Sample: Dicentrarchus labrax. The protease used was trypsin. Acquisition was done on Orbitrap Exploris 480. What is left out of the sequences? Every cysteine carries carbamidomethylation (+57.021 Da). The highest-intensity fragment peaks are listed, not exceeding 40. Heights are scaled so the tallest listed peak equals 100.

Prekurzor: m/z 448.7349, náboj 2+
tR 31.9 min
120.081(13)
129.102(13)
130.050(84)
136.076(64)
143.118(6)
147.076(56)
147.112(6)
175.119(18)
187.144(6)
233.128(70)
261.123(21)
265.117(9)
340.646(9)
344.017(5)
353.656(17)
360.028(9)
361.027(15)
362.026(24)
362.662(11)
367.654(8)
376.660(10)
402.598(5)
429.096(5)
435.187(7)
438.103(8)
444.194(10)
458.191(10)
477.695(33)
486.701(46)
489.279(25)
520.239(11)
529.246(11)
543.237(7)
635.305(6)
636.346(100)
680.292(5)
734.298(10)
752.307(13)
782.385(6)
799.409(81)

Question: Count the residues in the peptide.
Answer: Peptide length = 7 residues.

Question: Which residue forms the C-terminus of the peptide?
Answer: It is arginine (R).

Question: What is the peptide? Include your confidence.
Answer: PYFSQVR
Confidence: 95%

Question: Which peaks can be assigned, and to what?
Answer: y1 = 175.12, y4 = 489.28, y5 = 636.35, y6 = 799.41, b2 = 261.12, y6-NH3 = 782.39, a2 = 233.13, Imm-F = 120.08, Imm-Y = 136.08

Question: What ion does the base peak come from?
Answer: m/z 636.346: y5, the last 5 residues (FSQVR), charge 1+.